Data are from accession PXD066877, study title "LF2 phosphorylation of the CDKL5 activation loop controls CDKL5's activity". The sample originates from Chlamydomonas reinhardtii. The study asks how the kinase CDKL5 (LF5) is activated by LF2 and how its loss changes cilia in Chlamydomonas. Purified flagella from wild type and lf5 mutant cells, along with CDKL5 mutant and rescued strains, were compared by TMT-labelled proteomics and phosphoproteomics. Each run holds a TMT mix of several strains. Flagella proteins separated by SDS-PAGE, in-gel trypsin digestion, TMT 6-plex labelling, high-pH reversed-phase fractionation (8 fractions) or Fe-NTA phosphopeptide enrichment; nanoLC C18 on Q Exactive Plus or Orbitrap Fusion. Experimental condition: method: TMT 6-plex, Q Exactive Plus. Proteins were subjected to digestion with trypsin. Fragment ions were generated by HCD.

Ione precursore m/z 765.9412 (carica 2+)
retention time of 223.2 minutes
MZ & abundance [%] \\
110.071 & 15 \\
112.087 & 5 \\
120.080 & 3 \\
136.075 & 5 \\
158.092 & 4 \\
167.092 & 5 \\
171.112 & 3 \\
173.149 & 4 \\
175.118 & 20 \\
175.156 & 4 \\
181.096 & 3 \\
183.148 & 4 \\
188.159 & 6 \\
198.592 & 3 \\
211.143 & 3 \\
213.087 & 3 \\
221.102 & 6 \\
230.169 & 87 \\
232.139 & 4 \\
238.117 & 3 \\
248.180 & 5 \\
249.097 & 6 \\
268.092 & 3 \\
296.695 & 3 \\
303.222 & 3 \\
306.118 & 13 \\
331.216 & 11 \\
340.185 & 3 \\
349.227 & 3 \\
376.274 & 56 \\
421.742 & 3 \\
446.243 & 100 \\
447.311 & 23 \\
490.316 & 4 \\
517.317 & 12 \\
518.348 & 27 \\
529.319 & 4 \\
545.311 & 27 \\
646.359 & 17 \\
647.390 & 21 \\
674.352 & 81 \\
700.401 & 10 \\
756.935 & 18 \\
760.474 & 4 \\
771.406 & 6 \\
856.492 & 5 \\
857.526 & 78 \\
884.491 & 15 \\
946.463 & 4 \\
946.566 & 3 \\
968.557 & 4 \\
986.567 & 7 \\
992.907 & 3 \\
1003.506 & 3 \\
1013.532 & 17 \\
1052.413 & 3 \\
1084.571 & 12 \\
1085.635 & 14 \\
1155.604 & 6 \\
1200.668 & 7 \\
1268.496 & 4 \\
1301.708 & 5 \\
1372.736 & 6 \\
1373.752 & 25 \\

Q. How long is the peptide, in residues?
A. The peptide has 10 residues.

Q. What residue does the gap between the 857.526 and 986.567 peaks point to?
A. Observed difference: 129.041. Matching residue: glutamate (E). Residue mass: 129.043.

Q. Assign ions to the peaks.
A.
  376.274 y1
  447.311 y2
  518.348 y3
  647.390 y4
  760.474 y5
  857.526 y6
  986.567 y7
  1085.635 y8
  1200.668 y9
  331.216 b1
  446.243 b2
  545.311 b3
  674.352 b4
  771.406 b5
  884.491 b6
  1013.532 b7
  1084.571 b8
  1155.604 b9
  968.557 y7-H2O
  303.222 a1
  517.317 a3
  646.359 a4
  856.492 a6
  756.935 parent-H2O++
  183.148 int(PI-CO)
  211.143 int(PI)
  340.185 int(EPI)
  230.169 whole tag

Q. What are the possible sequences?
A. (tmt)-TDVEPIQ(deam)AAK(tmt)
Probability correct: 0.99

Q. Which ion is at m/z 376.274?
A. The peak at m/z 376.274 belongs to y1, i.e. the last residue (K), charge 1+.

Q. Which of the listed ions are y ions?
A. y1, y2, y3, y4, y5, y6, y7, y8 and y9.